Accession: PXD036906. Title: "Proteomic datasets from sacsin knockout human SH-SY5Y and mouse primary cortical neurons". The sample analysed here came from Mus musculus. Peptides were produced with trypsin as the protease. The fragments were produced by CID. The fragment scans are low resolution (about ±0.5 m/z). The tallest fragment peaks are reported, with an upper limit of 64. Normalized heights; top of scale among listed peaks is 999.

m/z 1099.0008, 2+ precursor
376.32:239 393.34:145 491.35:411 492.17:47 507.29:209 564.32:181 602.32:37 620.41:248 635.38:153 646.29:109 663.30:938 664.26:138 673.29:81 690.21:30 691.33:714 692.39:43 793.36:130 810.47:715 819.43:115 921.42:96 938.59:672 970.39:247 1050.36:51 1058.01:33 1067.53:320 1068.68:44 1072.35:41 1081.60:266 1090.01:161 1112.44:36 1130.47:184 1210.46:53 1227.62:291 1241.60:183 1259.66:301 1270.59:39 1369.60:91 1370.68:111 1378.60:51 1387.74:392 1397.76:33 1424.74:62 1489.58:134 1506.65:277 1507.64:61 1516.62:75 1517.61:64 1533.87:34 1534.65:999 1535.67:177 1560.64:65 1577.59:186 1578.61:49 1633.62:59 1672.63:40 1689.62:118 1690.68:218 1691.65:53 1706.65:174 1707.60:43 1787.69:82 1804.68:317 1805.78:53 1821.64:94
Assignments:
* 376.32 = y1
* 491.35 = y2
* 620.41 = y3
* 691.33 = y4
* 819.43 = y5
* 970.39 = y6
* 1130.47 = y7
* 1259.66 = y8
* 1387.74 = y9
* 1534.65 = y10
* 1633.62 = y11
* 1690.68 = y12
* 1804.68 = y13
* 393.34 = b1
* 507.29 = b2
* 564.32 = b3
* 663.30 = b4
* 810.47 = b5
* 938.59 = b6
* 1067.53 = b7
* 1227.62 = b8
* 1378.60 = b9
* 1506.65 = b10
* 1577.59 = b11
* 1706.65 = b12
* 1821.64 = b13
* 602.32 = y3-H2O
* 673.29 = y4-H2O
* 1112.44 = y7-H2O
* 1241.60 = y8-H2O
* 1369.60 = y9-H2O
* 1516.62 = y10-H2O
* 1672.63 = y12-H2O
* 1787.69 = y13-NH3
* 646.29 = b4-NH3
* 793.36 = b5-NH3
* 921.42 = b6-NH3
* 1210.46 = b8-NH3
* 1489.58 = b10-NH3
* 1560.64 = b11-NH3
* 1689.62 = b12-NH3
* 635.38 = a4
* 1090.01 = parent-H2O++
* 492.17 = y2 iso1
* 664.26 = b4 iso1
* 692.39 = y4 iso1
* 1068.68 = b7 iso1
* 1507.64 = b10 iso1
* 1535.67 = y10 iso1
* 1578.61 = b11 iso1
* 1691.65 = y12 iso1
* 1707.60 = b12 iso1
* 1805.78 = y13 iso1
Ranking: {"[TMT6plex]-YNGVFQEC[Carbamidomethyl]C[Trioxidation]QAEDK[TMT6plex]": 0.90}
Modifications: a TMT 6/10/11-plex tag on the N-terminus, carbamidomethylation on C8, trioxidation on C9 and a TMT 6/10/11-plex tag on K14; Formula: C86[13C]8H143N21[15N]2O33S2; Monoisotopic mass: 2195.9869 Da; Bonds covered: 13 of 13; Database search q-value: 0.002; Protein's organism: Bos taurus; Measured neutral mass: 2195.987 Da